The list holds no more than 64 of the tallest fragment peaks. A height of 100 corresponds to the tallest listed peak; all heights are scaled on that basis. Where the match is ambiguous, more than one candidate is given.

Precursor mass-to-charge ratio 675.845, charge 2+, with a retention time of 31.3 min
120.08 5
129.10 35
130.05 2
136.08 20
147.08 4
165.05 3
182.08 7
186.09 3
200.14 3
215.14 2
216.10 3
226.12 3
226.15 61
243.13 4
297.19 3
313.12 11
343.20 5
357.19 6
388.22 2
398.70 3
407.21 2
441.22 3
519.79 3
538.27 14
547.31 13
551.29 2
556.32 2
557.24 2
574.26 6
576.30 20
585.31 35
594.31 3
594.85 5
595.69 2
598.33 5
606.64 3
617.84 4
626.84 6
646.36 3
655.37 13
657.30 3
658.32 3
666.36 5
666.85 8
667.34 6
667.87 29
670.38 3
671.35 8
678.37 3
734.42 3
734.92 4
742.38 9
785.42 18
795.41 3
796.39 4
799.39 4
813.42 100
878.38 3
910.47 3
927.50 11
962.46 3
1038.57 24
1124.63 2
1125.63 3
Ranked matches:
1. ANTLRDAAPKMY (near certain, 99%)
Elemental formula: C58H95N17O18S | Share of listed intensity explained: 62% | From protein: Solute carrier family 25 member 3 (SLC25A3, Q00325) | Protein positions: 197-208 | Taxon: Homo sapiens | Measured neutral mass: 1349.675 Da
Fragment matches:
mz,ion
182.08,y1
313.12,y2
441.22,y3
538.27,y4
186.09,b2
556.32,b5
671.35,b6
742.38,b7
813.42,b8
407.21,b8++
910.47,b9
1038.57,b10
519.79,b10++
585.31,b11++
795.41,b8-H2O
796.39,b8-NH3
398.70,b8-NH3++
576.30,b11-H2O++
785.42,a8
215.14,int. TL
216.10,int. NT
226.15,int. PK
297.19,int. APK
357.19,int. PKM
136.08,Imm-Y

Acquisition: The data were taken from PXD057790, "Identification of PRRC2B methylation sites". Species sampled: Homo sapiens. Recorded for this sample: strain: HEK 293T; extract: chymotrypsin digest. Cleaved with chymotrypsin. Instrument: Q Exactive, HCD.